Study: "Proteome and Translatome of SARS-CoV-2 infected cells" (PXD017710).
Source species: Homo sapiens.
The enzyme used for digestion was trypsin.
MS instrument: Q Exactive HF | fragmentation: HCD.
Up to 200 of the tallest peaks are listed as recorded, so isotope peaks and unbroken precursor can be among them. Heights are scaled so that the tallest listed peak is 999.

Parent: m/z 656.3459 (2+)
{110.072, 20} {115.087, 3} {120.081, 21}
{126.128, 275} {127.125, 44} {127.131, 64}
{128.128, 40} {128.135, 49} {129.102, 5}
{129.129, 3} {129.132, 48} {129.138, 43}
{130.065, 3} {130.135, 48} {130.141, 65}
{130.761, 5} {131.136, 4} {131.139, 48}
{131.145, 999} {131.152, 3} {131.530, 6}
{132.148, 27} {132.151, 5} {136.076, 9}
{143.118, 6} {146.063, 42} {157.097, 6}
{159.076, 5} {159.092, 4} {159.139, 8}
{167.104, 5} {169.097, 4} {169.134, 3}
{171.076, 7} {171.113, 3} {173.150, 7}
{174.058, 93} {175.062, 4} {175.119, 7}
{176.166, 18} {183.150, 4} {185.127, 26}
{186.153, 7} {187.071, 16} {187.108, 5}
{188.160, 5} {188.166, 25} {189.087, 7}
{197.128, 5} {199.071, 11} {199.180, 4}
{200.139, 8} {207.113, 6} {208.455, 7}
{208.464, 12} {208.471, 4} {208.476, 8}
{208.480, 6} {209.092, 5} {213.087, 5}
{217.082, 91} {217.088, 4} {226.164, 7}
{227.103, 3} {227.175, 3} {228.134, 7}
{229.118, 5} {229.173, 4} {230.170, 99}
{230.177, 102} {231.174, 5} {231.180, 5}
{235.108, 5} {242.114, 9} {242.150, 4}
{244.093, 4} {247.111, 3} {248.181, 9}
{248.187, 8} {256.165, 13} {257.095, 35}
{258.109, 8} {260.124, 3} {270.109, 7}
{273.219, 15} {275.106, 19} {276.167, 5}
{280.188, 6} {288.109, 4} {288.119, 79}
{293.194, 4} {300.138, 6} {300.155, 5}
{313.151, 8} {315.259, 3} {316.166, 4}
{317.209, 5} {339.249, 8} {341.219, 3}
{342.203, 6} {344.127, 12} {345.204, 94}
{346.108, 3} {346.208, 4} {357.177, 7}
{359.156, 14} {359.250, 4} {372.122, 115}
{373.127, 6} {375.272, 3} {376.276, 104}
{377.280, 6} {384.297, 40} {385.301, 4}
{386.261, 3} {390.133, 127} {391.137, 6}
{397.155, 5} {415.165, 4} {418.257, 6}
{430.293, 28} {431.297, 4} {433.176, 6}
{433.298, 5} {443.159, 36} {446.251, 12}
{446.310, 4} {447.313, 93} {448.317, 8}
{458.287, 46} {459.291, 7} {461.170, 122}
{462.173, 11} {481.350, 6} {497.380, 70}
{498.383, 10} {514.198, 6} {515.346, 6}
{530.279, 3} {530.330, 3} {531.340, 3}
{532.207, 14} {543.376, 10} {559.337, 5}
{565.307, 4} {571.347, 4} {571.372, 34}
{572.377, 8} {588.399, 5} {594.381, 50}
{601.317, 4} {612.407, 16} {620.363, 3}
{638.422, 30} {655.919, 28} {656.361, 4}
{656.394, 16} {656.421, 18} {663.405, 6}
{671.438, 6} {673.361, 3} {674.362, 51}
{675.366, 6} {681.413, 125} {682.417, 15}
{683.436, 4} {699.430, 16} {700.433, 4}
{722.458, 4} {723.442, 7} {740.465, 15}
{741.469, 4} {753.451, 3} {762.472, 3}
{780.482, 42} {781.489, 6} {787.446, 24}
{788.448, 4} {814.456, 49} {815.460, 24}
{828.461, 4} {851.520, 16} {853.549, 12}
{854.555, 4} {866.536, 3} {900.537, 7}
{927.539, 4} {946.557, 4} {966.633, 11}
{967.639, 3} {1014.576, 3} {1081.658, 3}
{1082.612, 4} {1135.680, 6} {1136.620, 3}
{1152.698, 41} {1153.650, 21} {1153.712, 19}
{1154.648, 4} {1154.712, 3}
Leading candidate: (ac)-MTDAAVSFAK(tmt)
Match probability: 0.99
Calculated mass: 1310.6743 Da; Neutral mass: 1310.677 Da; Order not fixed by the main ion series: none
Assignments:
376.28  y1 +K(tmt)
447.31  y2 +A
594.38  y3 +F
681.41  y4 +S
780.48  y5 +V
851.52  y6 +A
174.06  b1 +(ac)-M
275.11  b2 +T
390.13  b3 +D
461.17  b4 +A
532.21  b5 +A
359.25  y1-NH3
663.41  y4-H2O
762.47  y5-H2O
257.10  b2-H2O
372.12  b3-H2O
443.16  b4-H2O
514.20  b5-H2O
146.06  a1
247.11  a2
433.18  a4
143.12  int AV-CO
159.08  int DA-CO
169.10  int VS-H2O
171.11  int AV
187.07  int DA
187.11  int VS
189.09  int TD-CO
199.07  int TD-H2O
207.11  int SF-CO
217.08  int TD
235.11  int SF
242.15  int AAV
258.11  int DAA
270.11  int TDA-H2O
288.12  int TDA
357.18  int DAAV
359.16  int TDAA
120.08  imm. F
230.17  whole tag
126.13  reporter
127.13  reporter
127.13  reporter
128.13  reporter
128.14  reporter
129.13  reporter
129.13  reporter
129.14  reporter
130.14  reporter
130.14  reporter
131.14  reporter
131.14  reporter
131.15  reporter
131.15  reporter
132.15  reporter iso1
175.06  b1 iso1
231.17  whole tag iso1
373.13  b3-H2O iso1
377.28  y1 iso1
391.14  b3 iso1
448.32  y2 iso1
462.17  b4 iso1
682.42  y4 iso1
781.49  y5 iso1